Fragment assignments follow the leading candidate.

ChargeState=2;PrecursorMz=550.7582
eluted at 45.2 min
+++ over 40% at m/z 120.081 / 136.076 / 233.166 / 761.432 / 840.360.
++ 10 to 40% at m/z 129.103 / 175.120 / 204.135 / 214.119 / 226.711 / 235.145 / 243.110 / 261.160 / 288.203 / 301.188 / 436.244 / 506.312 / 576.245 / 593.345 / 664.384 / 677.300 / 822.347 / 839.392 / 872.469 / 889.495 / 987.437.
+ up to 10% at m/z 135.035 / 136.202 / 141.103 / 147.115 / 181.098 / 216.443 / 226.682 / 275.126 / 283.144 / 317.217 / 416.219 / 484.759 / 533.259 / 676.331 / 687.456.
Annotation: y(1) = 147.115 | y(3) = 301.188 | y(4) = 416.219 | y(5) = 576.245 | y(6) = 677.300 | y(7) = 840.360 | y(8) = 987.437 | b(2) = 261.160 | y(1)-H2O = 129.103 | y(7)-H2O = 822.347 | a(2) = 233.166 | immonium F = 120.081 | immonium Y = 136.076
ID: LFYTC(+57.02)DGPK (very strong)
Modified residues: carbamidomethylation on C5
Formula: C50H73N11O15S
Bonds covered: 7 of 8
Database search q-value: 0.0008
Protein match: 5'-3' DNA helicase ZGRF1 (ZGRF1, Q86YA3)

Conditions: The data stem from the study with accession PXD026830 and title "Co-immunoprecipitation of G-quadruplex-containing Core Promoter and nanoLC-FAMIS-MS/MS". The sample was sourced from Homo sapiens. The study asks how G-quadruplex structures in core promoter DNA influence transcription by identifying nuclear proteins that bind a biotin-labeled G4-forming core promoter DNA. Pull-downs with HEK293T nuclear extract were done with or without the G4-stabilizing ligand TMPyP4 (20 µM). Conditions of this sample: strain: HEK293T; material: nuclear extract; extract: pull-down with biotinylated G4-containing core promoter DNA; treatment: vehicle (DMSO). The protein sample was treated with trypsin for digestion. Spectra were acquired by HCD fragmentation; the instrument was Orbitrap Exploris 480.